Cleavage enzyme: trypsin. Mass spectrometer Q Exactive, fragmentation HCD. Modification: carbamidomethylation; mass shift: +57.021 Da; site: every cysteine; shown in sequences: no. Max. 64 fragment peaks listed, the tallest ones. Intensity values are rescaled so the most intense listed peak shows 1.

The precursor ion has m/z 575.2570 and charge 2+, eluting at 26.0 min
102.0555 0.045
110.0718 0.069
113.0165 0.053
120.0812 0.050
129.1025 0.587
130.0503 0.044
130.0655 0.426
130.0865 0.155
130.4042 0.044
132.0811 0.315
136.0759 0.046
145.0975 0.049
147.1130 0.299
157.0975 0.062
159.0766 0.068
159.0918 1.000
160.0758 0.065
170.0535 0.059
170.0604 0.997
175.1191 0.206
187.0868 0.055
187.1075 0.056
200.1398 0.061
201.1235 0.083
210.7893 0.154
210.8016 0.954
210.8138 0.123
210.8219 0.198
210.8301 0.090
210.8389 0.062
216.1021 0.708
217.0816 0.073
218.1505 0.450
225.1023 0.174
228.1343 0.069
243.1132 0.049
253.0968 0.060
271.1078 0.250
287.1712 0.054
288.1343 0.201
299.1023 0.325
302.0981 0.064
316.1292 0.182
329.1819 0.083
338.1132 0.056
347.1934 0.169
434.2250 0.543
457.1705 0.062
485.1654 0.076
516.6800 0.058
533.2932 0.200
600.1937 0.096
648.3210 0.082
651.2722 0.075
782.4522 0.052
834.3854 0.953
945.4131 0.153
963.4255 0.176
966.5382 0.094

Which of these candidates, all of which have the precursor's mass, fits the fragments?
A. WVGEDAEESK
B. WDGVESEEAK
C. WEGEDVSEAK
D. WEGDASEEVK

Answer: C (WEGEDVSEAK). Matches among the b and y ions: 2 for A, 4 for B, 9 for C and 4 for D.

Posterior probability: 0.99
Interpreted peaks: y1 +K = 147.1130; y2 +A = 218.1505; y3 +E = 347.1934; y4 +S = 434.2250; y5 +V = 533.2932; y6 +D = 648.3210; y8 +GE = 834.3854; y9 +E = 963.4255; b2 +WE = 316.1292; y1-H2O = 129.1025; y1-NH3 = 130.0865; y2-H2O = 200.1398; y2-NH3 = 201.1235; y3-H2O = 329.1819; y9-H2O = 945.4131; a2 = 288.1343; internal GED = 302.0981; immonium E = 102.0555; immonium W = 159.0918